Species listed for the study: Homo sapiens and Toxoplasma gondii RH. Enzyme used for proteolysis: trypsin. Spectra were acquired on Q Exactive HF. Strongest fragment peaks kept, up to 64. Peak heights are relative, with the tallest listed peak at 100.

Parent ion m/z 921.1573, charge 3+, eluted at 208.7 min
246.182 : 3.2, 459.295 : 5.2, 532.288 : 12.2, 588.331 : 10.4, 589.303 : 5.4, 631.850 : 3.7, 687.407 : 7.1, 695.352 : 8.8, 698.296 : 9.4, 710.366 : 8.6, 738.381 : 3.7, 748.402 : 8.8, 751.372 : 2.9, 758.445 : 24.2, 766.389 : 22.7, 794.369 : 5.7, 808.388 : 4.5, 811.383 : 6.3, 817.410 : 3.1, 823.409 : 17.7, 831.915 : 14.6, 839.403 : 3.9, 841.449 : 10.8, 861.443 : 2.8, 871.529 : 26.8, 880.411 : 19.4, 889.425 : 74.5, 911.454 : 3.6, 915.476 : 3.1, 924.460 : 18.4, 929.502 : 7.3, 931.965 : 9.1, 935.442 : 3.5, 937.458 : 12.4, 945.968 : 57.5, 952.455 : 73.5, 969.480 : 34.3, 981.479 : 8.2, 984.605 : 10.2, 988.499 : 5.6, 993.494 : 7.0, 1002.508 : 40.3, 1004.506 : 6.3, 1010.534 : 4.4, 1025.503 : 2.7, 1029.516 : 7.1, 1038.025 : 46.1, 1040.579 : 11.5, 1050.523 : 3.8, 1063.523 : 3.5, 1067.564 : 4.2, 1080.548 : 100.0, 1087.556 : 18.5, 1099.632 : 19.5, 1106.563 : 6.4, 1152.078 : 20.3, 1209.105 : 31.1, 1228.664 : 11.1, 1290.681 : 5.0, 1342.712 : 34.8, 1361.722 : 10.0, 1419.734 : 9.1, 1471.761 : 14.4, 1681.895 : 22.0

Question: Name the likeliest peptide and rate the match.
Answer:
* LRFDYAGEKPLENEDIIAVENVVK (almost certain, 99%)

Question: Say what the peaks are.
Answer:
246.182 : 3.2 y2, 459.295 : 5.2 y4, 532.288 : 12.2 b4, 588.331 : 10.4 y5, 589.303 : 5.4 b10²⁺, 631.850 : 3.7 ?, 687.407 : 7.1 y6, 695.352 : 8.8 b5, 698.296 : 9.4 internal PLENED, 710.366 : 8.6 b12²⁺, 738.381 : 3.7 ?, 748.402 : 8.8 ?, 751.372 : 2.9 ?, 758.445 : 24.2 y7, 766.389 : 22.7 b6, 794.369 : 5.7 ?, 808.388 : 4.5 ?, 811.383 : 6.3 ?, 817.410 : 3.1 ?, 823.409 : 17.7 b7, 831.915 : 14.6 b14²⁺, 839.403 : 3.9 ?, 841.449 : 10.8 y15²⁺, 861.443 : 2.8 ?, 871.529 : 26.8 y8, 880.411 : 19.4 b15-H2O²⁺, 889.425 : 74.5 b15²⁺, 911.454 : 3.6 ?, 915.476 : 3.1 p-NH3³⁺, 924.460 : 18.4 a8, 929.502 : 7.3 ?, 931.965 : 9.1 ?, 935.442 : 3.5 b8-NH3, 937.458 : 12.4 b16-NH3²⁺, 945.968 : 57.5 b16²⁺, 952.455 : 73.5 b8, 969.480 : 34.3 ?, 981.479 : 8.2 ?, 984.605 : 10.2 y9, 988.499 : 5.6 ?, 993.494 : 7.0 b17-H2O²⁺, 1002.508 : 40.3 b17²⁺, 1004.506 : 6.3 ?, 1010.534 : 4.4 ?, 1025.503 : 2.7 ?, 1029.516 : 7.1 b18-NH3²⁺, 1038.025 : 46.1 b18²⁺, 1040.579 : 11.5 ?, 1050.523 : 3.8 ?, 1063.523 : 3.5 b9-NH3, 1067.564 : 4.2 ?, 1080.548 : 100.0 b9, 1087.556 : 18.5 b19²⁺, 1099.632 : 19.5 y10, 1106.563 : 6.4 y20-H2O²⁺, 1152.078 : 20.3 b20²⁺, 1209.105 : 31.1 b21²⁺, 1228.664 : 11.1 y11, 1290.681 : 5.0 b11, 1342.712 : 34.8 y12, 1361.722 : 10.0 ?, 1419.734 : 9.1 b12, 1471.761 : 14.4 y13, 1681.895 : 22.0 y15

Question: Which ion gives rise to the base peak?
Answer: The peak at m/z 1080.548 is b9: the first 9 residues (LRFDYAGEK), charge 1+.

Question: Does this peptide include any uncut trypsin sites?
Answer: The chain stayed uncut after R2, which makes 1.

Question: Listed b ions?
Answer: b4, b5, b6, b7, b8, b9, b10, b11, b12, b14, b15, b16, b17, b18, b19, b20 and b21.